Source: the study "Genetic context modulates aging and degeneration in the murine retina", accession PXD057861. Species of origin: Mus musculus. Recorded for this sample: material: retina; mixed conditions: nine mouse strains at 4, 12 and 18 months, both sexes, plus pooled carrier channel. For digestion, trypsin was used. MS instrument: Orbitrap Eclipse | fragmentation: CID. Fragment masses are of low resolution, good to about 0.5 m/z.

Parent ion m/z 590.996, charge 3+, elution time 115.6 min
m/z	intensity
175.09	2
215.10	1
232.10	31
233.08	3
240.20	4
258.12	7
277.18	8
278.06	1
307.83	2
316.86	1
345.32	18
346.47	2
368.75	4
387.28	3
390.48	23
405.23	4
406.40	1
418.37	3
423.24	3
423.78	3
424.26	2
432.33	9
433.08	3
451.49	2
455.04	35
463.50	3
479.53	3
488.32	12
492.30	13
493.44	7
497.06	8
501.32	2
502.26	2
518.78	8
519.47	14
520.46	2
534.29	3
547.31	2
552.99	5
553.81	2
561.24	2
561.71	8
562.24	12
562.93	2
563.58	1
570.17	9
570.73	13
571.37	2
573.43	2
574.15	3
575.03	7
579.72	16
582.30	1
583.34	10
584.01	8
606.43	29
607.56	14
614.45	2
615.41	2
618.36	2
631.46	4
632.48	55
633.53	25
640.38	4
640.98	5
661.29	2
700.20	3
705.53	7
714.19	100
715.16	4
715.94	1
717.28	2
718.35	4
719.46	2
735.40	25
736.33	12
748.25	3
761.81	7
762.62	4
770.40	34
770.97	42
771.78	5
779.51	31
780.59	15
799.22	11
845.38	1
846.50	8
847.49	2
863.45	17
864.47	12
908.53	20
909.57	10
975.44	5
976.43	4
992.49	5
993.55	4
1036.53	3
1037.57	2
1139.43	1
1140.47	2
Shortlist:
- [+304.2071]-LTIFEQENFLGR (very high)
Modifications: a TMTpro tag on the N-terminus
Explained intensity: 63%
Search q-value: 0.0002
Protein's organism: Mus musculus
Measured neutral mass: 1769.966 Da
Annotated peaks: 232.10 y2 | 345.32 y3 | 492.30 y4 | 606.43 y5 | 735.40 y6 | 863.45 y7 | 432.33 y7^2 | 992.49 y8 | 497.06 y8^2 | 570.73 y9^2 | 418.37 b1 | 632.48 b3 | 779.51 b4 | 908.53 b5 | 455.04 b5^2 | 1036.53 b6 | 518.78 b6^2 | 583.34 b7^2 | 640.38 b8^2 | 714.19 b9^2 | 770.40 b10^2 | 799.22 b11^2 | 718.35 y6-NH3 | 975.44 y8-NH3 | 501.32 b2-H2O | 607.56 y5 13C | 633.53 b3 13C | 736.33 y6 13C | 780.59 b4 13C | 909.57 b5 13C | 993.55 y8 13C | 1037.57 b6 13C